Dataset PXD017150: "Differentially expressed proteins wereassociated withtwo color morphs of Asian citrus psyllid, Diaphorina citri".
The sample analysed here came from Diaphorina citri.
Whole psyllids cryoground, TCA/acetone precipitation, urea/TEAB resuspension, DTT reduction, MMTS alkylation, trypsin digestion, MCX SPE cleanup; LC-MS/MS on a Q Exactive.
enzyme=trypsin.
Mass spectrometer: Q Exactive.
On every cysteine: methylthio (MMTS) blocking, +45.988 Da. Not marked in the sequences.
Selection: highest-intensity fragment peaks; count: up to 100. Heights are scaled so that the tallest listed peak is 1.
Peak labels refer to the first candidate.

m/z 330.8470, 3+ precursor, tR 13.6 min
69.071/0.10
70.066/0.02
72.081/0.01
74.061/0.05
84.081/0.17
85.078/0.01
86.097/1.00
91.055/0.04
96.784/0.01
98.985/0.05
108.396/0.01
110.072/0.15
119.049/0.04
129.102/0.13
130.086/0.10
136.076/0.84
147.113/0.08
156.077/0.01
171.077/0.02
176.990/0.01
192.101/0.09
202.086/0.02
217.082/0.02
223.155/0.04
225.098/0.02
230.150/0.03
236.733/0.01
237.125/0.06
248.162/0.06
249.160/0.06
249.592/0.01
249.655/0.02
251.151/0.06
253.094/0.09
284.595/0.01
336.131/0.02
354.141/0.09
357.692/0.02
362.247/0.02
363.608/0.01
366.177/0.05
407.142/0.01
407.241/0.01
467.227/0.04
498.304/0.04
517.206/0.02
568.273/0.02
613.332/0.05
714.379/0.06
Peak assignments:
- 74.06: y1^2
- 84.08: imm(K-NH3)
- 86.10: imm(L/I)
- 110.07: imm(H)
- 129.10: y1-H2O
- 130.09: y1-NH3
- 136.08: imm(Y)
- 147.11: y1
- 217.08: internal TD
- 223.16: internal HI-CO
- 225.10: internal DH-CO
- 230.15: y2-H2O
- 248.16: y2
- 249.16: a2
- 249.66: y4^2
- 251.15: internal HI
- 253.09: internal DH
- 336.13: internal TDH-H2O
- 354.14: internal TDH
- 357.69: y6^2
- 366.18: internal DHI
- 467.23: internal TDHI
- 498.30: y4
- 517.21: internal YTDH
- 613.33: y5
- 714.38: y6
Call: IYTDHITK [secure, 99%]
PTMs: none; Formula: C45H71N11O14; Mass error: +1.0 ppm; Bond coverage: 5 of 7; Observed mass: 989.519 Da